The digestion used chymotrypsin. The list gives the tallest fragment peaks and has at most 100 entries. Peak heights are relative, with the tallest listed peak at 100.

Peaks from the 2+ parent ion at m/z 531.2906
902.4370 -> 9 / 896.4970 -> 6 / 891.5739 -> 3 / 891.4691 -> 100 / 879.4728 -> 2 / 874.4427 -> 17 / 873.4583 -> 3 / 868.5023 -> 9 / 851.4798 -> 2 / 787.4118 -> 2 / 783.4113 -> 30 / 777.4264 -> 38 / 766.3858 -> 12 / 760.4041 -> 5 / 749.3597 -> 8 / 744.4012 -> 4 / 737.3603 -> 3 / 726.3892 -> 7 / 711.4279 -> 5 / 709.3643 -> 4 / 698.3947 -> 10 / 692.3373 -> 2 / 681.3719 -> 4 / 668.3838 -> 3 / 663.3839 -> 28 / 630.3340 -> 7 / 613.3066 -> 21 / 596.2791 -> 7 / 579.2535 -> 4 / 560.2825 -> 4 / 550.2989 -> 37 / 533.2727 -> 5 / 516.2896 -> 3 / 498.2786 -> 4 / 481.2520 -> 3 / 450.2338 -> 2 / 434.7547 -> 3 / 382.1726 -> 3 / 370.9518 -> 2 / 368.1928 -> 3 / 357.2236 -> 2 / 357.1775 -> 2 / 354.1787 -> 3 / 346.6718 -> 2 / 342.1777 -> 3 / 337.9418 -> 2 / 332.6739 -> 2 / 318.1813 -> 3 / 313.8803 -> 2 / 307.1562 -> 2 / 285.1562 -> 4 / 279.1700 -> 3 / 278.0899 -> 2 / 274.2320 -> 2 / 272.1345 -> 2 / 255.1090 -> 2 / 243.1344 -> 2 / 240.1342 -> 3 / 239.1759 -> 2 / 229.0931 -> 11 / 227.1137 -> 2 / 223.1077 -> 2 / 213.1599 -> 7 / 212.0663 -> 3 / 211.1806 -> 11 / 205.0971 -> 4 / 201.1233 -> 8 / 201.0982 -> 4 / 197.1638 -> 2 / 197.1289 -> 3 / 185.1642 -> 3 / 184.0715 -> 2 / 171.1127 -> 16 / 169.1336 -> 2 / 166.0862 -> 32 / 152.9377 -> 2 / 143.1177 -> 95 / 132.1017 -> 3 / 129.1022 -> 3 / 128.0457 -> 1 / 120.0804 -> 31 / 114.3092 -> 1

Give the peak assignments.
166.0862  y(1) +F
279.1700  y(2) +L
550.2989  y(4) +RD
663.3839  y(5) +I
777.4264  y(6) +N
891.4691  y(7) +N
171.1127  b(2) +GI
285.1562  b(3) +N
668.3838  b(6) +NIR
783.4113  b(7) +D
896.4970  b(8) +L
533.2727  y(4)-NH3
760.4041  y(6)-NH3
873.4583  y(7)-H2O
874.4427  y(7)-NH3
382.1726  b(4)-NH3
766.3858  b(7)-NH3
879.4728  b(8)-NH3
143.1177  a(2)
868.5023  a(8)
201.0982  int. NN-CO
229.0931  int. NN
272.1345  int. RD
342.1777  int. INN
498.2786  int. NNIR
120.0804  F immonium

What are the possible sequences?
GINNIRDLF
Conf.: very high, 99%

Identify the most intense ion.
Identity of m/z 891.4691: y(7) - the last 7 residues (NNIRDLF), charge 1+.

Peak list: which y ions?
y1, y2, y4, y5, y6 and y7.